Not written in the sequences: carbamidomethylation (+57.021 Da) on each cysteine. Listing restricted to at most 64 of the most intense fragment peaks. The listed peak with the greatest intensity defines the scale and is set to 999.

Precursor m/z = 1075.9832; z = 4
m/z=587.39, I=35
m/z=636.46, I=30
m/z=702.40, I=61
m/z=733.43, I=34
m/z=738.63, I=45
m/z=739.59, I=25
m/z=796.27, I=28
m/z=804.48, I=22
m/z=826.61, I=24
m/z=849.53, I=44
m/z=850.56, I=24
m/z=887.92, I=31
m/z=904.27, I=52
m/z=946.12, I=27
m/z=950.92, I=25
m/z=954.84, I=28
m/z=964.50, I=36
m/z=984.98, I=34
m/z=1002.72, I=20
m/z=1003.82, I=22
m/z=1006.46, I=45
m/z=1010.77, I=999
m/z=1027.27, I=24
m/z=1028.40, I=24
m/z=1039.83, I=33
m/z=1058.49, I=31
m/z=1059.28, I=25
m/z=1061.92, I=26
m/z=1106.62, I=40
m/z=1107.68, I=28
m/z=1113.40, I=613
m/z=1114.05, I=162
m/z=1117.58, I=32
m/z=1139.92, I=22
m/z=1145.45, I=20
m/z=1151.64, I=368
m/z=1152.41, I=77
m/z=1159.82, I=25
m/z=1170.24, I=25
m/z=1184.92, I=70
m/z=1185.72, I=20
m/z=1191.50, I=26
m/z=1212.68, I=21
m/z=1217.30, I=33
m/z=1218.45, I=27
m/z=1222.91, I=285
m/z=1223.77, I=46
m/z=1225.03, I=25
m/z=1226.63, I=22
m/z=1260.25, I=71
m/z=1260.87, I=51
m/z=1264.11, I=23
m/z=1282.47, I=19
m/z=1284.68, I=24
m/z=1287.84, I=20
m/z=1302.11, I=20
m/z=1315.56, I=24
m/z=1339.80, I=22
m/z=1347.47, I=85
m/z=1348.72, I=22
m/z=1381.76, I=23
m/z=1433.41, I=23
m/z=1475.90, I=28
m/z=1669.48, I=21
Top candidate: FDPYLNVDPGTMSPYQHGEVFVTDDGAETDLDLGHYER isolated at M+1, fairly high
PTMs: none
Molecular formula: C190H271N47O66S
Calculated monoisotopic mass: 4298.9015 Da
Backbone bonds with an ion: 8 of 37
Organism: Staphylococcus aureus
Neutral mass: 4299.904 Da (M+1 peak)
Stretches of unproven order: F1-L5, N6-V7, P9-Y15, Q16-G18, E19-A27, E28-T29, L31-R38
Peak annotations: 1010.77: b18++ | 1151.64: y31+++ | 1347.47: y11 | 849.53: b7 | 964.50: b8 | 733.43: b6-NH3 | 1117.58: y9 | 636.46: b5 | 850.56: b7 13C | 1302.11: y23++ | 1002.72: y8

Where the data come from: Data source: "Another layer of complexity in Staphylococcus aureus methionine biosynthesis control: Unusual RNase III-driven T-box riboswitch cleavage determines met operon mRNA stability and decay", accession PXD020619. The sample derives from Staphylococcus aureus subsp. aureus str. Newman. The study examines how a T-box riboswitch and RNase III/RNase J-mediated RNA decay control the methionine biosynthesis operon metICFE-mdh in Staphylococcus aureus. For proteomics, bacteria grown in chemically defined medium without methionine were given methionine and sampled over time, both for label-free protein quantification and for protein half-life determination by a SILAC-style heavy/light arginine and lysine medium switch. Protease used: trypsin. Tandem mass spectra were obtained by CID. Fragment m/z values are accurate only to about 0.5.